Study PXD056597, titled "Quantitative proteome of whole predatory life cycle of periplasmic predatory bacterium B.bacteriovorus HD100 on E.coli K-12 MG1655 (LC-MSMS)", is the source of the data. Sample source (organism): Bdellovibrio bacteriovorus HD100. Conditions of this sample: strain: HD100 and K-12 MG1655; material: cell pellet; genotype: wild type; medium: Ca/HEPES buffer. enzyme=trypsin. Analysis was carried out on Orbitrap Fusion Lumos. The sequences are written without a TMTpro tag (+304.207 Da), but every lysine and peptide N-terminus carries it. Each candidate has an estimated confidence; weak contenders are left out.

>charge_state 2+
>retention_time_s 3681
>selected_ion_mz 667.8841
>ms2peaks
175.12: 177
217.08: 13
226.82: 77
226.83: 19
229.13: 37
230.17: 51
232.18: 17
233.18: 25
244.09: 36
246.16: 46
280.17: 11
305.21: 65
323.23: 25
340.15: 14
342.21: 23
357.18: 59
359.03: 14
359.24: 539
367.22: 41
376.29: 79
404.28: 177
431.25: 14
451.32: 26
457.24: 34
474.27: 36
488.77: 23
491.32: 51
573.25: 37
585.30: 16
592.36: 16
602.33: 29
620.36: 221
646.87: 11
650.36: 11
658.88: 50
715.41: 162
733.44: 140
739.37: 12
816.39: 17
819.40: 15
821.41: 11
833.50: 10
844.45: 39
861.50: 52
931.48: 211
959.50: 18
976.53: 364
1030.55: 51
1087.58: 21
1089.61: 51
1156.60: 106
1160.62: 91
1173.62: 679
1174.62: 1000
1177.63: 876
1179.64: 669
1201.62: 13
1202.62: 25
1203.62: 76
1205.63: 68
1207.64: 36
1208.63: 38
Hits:
  VSELQDIAR (very strong)
Mods: only the fixed ones | Elemental formula: C51[13C]7H100N14[15N]2O19 | Error: +0.8 ppm | Explained intensity: 39% | Bond coverage: 8 of 8 | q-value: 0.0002 | Taxon: Bdellovibrio bacteriovorus | Observed mass: 1333.754 Da | Order taken from the database: none
What each peak is: [(175.12, "y(1)"), (246.16, "y(2)"), (359.24, "y(3)"), (474.27, "y(4)"), (602.33, "y(5)"), (715.41, "y(6)"), (844.45, "y(7)"), (931.48, "y(8)"), (404.28, "b(1)"), (491.32, "b(2)"), (620.36, "b(3)"), (733.44, "b(4)"), (861.50, "b(5)"), (976.53, "b(6)"), (1089.61, "b(7)"), (229.13, "y(2)-NH3"), (342.21, "y(3)-NH3"), (457.24, "y(4)-NH3"), (585.30, "y(5)-NH3"), (959.50, "b(6)-NH3"), (376.29, "a(1)"), (592.36, "a(3)"), (833.50, "a(5)"), (658.88, "p-H2O++"), (357.18, "internal-LQD"), (305.21, "whole tag")]